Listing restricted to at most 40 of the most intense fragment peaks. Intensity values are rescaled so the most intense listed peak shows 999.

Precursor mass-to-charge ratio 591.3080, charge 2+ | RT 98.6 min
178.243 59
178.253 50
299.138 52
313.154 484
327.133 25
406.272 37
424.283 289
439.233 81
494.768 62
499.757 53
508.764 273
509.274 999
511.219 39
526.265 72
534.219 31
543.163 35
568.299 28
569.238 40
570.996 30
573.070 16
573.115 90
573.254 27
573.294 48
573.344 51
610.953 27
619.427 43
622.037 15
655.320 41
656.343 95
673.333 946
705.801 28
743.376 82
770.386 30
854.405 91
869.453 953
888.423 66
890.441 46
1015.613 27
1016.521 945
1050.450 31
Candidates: {"KYFSFPVFF": "near certain"}
Modified residues: none | Explained intensity: 79% | Bond coverage: 7 of 8 | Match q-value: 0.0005 | Source protein: Dual serine/threonine and tyrosine protein kinase (DSTYK, Q6XUX3) | Location: 270-278 | Neutral mass: 1180.601 Da
Labelled peaks: 313.154 y2 | 509.274 y4 | 656.343 y5 | 743.376 y6 | 890.441 y7 | 439.233 b3 | 526.265 b4 | 673.333 b5 | 770.386 b6 | 869.453 b7 | 1016.521 b8 | 508.764 b8 2+ | 655.320 b5-H2O | 499.757 b8-H2O 2+

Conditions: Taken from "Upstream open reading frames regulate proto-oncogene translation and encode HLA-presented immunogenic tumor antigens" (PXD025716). The analysed material came from Homo sapiens. No protease was used to prepare these peptides. Fragmentation type: CID.